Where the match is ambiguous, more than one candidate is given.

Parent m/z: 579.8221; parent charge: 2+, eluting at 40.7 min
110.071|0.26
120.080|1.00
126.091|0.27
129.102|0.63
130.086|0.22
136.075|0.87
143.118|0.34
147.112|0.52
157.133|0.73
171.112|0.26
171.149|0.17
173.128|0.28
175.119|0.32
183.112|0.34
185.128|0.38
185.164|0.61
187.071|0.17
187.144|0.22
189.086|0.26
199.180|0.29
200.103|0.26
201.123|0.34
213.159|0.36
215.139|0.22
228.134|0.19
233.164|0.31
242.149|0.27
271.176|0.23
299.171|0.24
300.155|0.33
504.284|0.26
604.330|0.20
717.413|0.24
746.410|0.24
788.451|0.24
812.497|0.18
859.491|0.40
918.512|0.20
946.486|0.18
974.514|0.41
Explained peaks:
m/z 147.11: y1
m/z 604.33: y5
m/z 717.41: y6
m/z 788.45: y7
m/z 859.49: y8
m/z 974.51: y9
m/z 185.13: b2
m/z 300.16: b3
m/z 129.10: y1-18
m/z 130.09: y1-17
m/z 157.13: a2
Best match: ALDAALSQIEK
ID confidence: 0.99
Modified residues: none
Calculated monoisotopic mass: 1157.6292 Da
Precursor mass error: +0.4 ppm
Observed mass: 1157.630 Da
Stretches of unproven order: A1-L2, S7-E10

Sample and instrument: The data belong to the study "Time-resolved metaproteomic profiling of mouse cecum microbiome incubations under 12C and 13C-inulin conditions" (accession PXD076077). Cleaved with trypsin. Fragment spectra were generated by HCD and measured on Orbitrap Fusion.